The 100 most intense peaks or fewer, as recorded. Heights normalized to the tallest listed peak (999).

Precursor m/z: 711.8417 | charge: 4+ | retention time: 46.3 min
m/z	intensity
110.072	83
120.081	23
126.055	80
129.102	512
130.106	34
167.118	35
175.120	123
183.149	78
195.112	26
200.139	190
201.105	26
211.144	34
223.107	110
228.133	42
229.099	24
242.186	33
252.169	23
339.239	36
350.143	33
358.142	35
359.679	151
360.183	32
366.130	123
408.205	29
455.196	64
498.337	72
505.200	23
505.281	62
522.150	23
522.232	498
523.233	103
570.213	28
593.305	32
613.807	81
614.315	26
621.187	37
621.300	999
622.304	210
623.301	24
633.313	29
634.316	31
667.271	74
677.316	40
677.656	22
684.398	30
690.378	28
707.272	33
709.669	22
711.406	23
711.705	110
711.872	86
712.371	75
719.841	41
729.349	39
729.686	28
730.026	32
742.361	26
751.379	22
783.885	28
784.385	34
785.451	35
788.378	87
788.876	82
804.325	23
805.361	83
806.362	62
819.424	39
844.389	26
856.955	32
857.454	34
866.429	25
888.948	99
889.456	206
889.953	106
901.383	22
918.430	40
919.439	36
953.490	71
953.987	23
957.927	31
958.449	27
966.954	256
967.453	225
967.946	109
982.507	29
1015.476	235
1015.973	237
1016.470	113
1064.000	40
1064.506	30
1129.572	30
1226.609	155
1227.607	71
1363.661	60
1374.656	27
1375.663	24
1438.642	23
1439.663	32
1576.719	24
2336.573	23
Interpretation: RSYDVPPPPMEPDHPFYSNISKDR
P(correct): 0.99
Mods: none
Formula: C127H186N34O39S
Monoisotopic mass: 2843.3337 Da
Precursor mass error: +1.4 ppm
Matched intensity: 64%
Bonds covered: 14 of 23
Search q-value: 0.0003
Order taken from the database: R1-D4, M10-E11, P12-D13, S18-I20, S21-D23
Explained peaks: 110.072 is immonium H, 120.081 is immonium F, 167.118 is PP-CO internal, 175.120 is y1, 195.112 is PP internal, 200.139 is NI-CO internal, 201.105 is PM-CO internal, 228.133 is NI internal, 229.099 is PM internal, 350.143 is PDH internal, 358.142 is PME internal, 359.679 is b6^2, 360.183 is b6^2 isotope, 366.130 is SYD internal, 408.205 is b7^2, 455.196 is PPME internal, 505.200 is b4-NH3, 505.281 is y4, 522.232 is b4, 523.233 is b4 isotope, 593.305 is a5, 613.807 is y10^2, 621.300 is b5, 622.304 is b5 isotope, 667.271 is PPMEPD internal, 677.316 is y17^3, 677.656 is y17^3 isotope, 709.669 is y18^3, 788.378 is y13^2, 788.876 is y13^2 isotope, 819.424 is y7, 844.389 is y14-NH3^2, 918.430 is y15^2, 957.927 is y16-H2O^2, 958.449 is y16-NH3^2, 966.954 is y16^2, 967.453 is y16^2 isotope, 967.946 is y16^2 2nd isotope, 982.507 is y8, 1015.476 is y17^2, 1015.973 is y17^2 isotope, 1016.470 is y17^2 2nd isotope, 1064.000 is y18^2, 1064.506 is y18^2 isotope, 1129.572 is y9, 1226.609 is y10, 1227.607 is y10 isotope, 1363.661 is y11

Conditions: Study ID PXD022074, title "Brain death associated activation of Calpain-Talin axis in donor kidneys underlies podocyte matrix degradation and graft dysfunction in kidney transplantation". Sample origin: Homo sapiens. The proteins underwent trypsin digestion. Instrument = Q Exactive HF.